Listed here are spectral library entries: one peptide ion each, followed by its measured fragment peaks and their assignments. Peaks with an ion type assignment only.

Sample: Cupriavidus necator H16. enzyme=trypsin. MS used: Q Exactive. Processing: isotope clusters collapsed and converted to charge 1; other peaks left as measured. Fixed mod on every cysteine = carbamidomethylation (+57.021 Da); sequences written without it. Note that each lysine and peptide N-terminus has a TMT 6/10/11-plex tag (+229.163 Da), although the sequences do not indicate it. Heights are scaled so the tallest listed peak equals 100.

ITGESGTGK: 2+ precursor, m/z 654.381
(230.172 100) (tag ion)
(315.261 21) (a1)
(343.256 22) (b1)
(376.278 19) (y1)
(433.300 10) (y2)
(444.304 7) (b2)
(534.347 4) (y3)
(591.369 8) (y4)
(602.374 7) (a4)
(630.370 10) (b4)
(645.875 5) (precursor-NH3++)
(678.401 14) (y5)
(717.401 5) (b5)
(807.445 3) (y6)
(864.465 10) (y7)
(965.513 28) (y8)
Confidence in the match: 99%

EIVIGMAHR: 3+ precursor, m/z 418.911
(104.054 13) (Imm-M)
(110.072 29) (Imm-H)
(175.120 39) (y1)
(230.171 71) (tag ion)
(331.219 11) (a1)
(359.214 65) (b1)
(383.216 17) (y3)
(444.304 20) (a2)
(472.298 100) (b2)
(514.257 9) (y4)
(543.372 12) (a3)
(571.279 64) (y5)
(571.367 65) (b3)
(684.363 15) (y6)
Confidence in the match: 99%